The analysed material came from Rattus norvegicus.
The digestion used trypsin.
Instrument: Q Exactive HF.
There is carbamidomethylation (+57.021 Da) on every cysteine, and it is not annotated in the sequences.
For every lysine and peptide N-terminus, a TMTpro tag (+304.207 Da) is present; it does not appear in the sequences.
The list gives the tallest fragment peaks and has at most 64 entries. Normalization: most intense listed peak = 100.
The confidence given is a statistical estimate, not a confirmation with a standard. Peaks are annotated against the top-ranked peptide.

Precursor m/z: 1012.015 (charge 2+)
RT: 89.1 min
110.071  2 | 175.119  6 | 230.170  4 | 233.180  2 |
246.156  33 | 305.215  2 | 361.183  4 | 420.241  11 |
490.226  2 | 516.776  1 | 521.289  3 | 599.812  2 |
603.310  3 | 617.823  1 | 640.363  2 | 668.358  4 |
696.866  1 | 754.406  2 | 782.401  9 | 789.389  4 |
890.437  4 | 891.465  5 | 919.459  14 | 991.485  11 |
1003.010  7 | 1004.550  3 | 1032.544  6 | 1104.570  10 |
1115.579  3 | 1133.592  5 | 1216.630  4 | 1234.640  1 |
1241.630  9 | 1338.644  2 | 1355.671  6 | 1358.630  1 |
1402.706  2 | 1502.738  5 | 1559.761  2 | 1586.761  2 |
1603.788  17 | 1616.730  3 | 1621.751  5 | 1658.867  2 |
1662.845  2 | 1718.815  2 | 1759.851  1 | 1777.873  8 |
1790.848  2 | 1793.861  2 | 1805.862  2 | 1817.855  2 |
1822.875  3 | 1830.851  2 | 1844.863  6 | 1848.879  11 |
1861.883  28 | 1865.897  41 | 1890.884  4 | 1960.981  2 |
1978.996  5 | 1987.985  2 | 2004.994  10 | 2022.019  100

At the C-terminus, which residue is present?
Arginine [R].

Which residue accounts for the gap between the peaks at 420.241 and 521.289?
The gap is 101.048, which matches threonine (T), residue mass 101.048.

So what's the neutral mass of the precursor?
It is 2022.015 Da, since (m/z − 1.00728) × 2 gives that value.

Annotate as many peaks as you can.
ion	m/z
y1	175.119
y2	246.156
y3	361.183
y4	490.226
y5	603.310
y6	789.389
y7	890.437
y8	991.485
y9	1104.570
y10	1241.630
y11	1355.671
y12	1502.738
y13	1603.788
b1	420.241
b2	521.289
b3	668.358
b4	782.401
b5	919.459
b6	1032.544
b7	1133.592
b8	1234.640
b8++	617.823
b11	1662.845
b12	1777.873
y11-NH3	1338.644
y13-NH3	1586.761
b7-H2O	1115.579
b8-H2O	1216.630
b9-H2O	1402.706
b12-H2O	1759.851
a3	640.363
a4	754.406
a5	891.465
a6	1004.550
parent-H2O++	1003.010
imm(H)	110.071
whole tag	305.215

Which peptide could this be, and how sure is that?
- DTFNHLTTWLEDAR: 0.99